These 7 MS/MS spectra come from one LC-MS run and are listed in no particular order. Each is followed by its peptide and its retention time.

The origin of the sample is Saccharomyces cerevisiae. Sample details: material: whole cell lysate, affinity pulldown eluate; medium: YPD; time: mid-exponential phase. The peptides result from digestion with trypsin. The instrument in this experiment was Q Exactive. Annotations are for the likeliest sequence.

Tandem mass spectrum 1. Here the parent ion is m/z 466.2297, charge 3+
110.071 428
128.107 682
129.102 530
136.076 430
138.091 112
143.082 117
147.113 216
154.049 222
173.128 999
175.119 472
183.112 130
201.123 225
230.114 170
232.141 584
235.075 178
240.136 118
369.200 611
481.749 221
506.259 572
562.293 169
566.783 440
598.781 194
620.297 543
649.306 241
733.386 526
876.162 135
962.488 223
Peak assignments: 175.12 [y1] | 232.14 [y2] | 369.20 [y3] | 506.26 [y4] | 620.30 [y5] | 733.39 [y6] | 962.49 [y8] | 481.75 [y8++] | 598.78 [y10++] | 649.31 [y11++] | 201.12 [b2] | 566.78 [y10-CH4SO++] | 183.11 [b2-H2O] | 173.13 [a2] | 230.11 [int(TQ)] | 235.08 [int(SM(ox))] | 110.07 [imm(H)]
Candidate sequences:
1) VTSM(ox)TQLNHHGR - 0.99
Retention time: 22.2 min

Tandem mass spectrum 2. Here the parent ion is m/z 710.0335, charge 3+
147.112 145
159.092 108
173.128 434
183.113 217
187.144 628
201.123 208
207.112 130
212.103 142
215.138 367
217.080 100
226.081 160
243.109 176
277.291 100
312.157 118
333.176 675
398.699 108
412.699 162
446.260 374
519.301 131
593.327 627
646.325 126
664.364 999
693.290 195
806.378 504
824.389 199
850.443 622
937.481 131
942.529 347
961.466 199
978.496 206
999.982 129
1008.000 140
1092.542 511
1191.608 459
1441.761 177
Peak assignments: 147.11 [y1] | 333.18 [y3] | 446.26 [y4] | 593.33 [y5] | 664.36 [y6] | 850.44 [y7] | 978.50 [y8] | 1092.54 [y9] | 1191.61 [y10] | 1441.76 [y12] | 1008.00 [y17++] | 201.12 [b2] | 824.39 [b7] | 412.70 [b7++] | 937.48 [b8] | 961.47 [y8-NH3] | 183.11 [b2-H2O] | 312.16 [b3-H2O] | 806.38 [b7-H2O] | 173.13 [a2] | 217.08 [int(SE)] | 243.11 [int(NQ)] | 159.09 [imm(W)]
Candidate sequences:
1) LSENDKHIVNQWAFIGEK - 0.99
Retention time: 106.9 min

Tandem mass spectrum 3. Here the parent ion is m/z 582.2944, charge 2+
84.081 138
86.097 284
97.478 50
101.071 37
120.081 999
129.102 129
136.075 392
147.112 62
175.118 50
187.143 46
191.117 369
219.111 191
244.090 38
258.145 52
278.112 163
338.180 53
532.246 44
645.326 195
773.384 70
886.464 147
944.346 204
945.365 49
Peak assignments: 175.12 [y1] | 532.25 [y4] | 645.33 [y5] | 773.38 [y6] | 886.46 [y7] | 278.11 [b2] | 86.10 [imm(L/I)] | 101.07 [imm(Q)] | 136.08 [imm(Y)]
Candidate sequences:
1) YNIQLENNR - 0.99
Retention time: 64.7 min

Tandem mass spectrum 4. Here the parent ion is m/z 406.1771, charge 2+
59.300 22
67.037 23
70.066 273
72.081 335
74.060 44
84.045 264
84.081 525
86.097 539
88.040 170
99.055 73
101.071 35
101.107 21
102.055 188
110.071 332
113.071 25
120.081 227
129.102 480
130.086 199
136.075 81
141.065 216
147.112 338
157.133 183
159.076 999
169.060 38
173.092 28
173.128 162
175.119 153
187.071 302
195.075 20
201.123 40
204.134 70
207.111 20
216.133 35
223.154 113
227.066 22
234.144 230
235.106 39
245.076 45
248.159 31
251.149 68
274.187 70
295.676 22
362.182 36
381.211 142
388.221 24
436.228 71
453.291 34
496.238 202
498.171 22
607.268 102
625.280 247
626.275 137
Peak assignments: 147.11 [y1] | 234.14 [y2] | 381.21 [y3] | 496.24 [y4] | 625.28 [y5] | 187.07 [b2] | 129.10 [y1-H2O] | 130.09 [y1-NH3] | 216.13 [y2-H2O] | 607.27 [y5-H2O] | 169.06 [b2-H2O] | 88.04 [a1] | 159.08 [a2] | 84.05 [imm(E-H2O)] | 84.08 [imm(K-NH3)] | 101.11 [imm(K)] | 102.06 [imm(E)] | 120.08 [imm(F)]
Candidate sequences:
1) DAEDFSK - 0.99
Retention time: 31.3 min

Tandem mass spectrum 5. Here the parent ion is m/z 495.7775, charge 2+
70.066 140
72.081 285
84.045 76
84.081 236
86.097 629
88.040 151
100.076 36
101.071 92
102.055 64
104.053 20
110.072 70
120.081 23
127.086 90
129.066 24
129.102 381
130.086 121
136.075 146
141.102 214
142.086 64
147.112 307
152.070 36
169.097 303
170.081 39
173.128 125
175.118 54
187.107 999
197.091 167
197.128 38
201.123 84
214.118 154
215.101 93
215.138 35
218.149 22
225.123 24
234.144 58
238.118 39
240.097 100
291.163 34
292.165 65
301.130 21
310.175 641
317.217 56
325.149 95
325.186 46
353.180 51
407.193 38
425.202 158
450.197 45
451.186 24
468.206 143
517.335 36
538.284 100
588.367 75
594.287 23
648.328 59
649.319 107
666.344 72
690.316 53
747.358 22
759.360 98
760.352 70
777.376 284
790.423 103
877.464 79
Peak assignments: 147.11 [y1] | 218.15 [y2] | 317.22 [y3] | 517.34 [y5] | 588.37 [y6] | 790.42 [y8] | 877.46 [y9] | 201.12 [b2] | 129.10 [y1-H2O] | 130.09 [y1-NH3] | 173.13 [a2] | 72.08 [imm(V)] | 84.08 [imm(K-NH3)] | 86.10 [imm(L/I)] | 88.04 [imm(D)]
Candidate sequences:
1) LSSDASIVAK - 0.99
Retention time: 48.3 min

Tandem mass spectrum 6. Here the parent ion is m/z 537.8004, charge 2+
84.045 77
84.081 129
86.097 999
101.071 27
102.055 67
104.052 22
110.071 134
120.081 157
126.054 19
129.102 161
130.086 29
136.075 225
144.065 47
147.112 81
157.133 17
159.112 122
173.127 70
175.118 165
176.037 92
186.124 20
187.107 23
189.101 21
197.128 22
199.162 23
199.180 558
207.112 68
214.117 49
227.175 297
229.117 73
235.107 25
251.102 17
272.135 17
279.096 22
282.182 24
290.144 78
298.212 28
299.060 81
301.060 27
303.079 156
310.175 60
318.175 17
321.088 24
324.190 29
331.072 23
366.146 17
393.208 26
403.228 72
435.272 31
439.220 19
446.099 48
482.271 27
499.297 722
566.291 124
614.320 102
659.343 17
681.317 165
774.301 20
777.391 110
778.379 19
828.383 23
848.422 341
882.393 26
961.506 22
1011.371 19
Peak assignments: 175.12 [y1] | 499.30 [y4] | 614.32 [y5] | 777.39 [y6] | 848.42 [y7] | 961.51 [y8] | 227.18 [b2] | 298.21 [b3] | 272.14 [y2-NH3] | 482.27 [y4-NH3] | 199.18 [a2] | 207.11 [int(AY-CO)] | 235.11 [int(AY)] | 251.10 [int(YD-CO)] | 279.10 [int(YD)] | 86.10 [imm(L/I)] | 136.08 [imm(Y)]
Candidate sequences:
1) LLAYDPINR - 0.99
Retention time: 90.8 min

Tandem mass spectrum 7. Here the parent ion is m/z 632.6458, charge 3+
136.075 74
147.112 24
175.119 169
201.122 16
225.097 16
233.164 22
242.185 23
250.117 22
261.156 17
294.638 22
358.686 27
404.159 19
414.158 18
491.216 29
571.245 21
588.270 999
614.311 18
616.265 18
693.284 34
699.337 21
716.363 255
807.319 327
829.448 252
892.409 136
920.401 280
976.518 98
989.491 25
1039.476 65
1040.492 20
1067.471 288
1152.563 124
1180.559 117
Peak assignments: 175.12 [y1] | 491.22 [y4] | 588.27 [y5] | 294.64 [y5++] | 716.36 [y6] | 358.69 [y6++] | 829.45 [y7] | 976.52 [y8] | 693.28 [b5] | 807.32 [b6] | 404.16 [b6++] | 920.40 [b7] | 1067.47 [b8] | 1180.56 [b9] | 571.25 [y5-NH3] | 699.34 [y6-NH3] | 892.41 [a7] | 1039.48 [a8] | 1152.56 [a9] | 233.16 [int(IF-CO)] | 242.19 [int(IK)] | 261.16 [int(IF)] | 414.16 [int(PSND)] | 136.08 [imm(Y)]
Candidate sequences:
1) YRDEENIFIKPSNDR - 0.99
Retention time: 70.6 min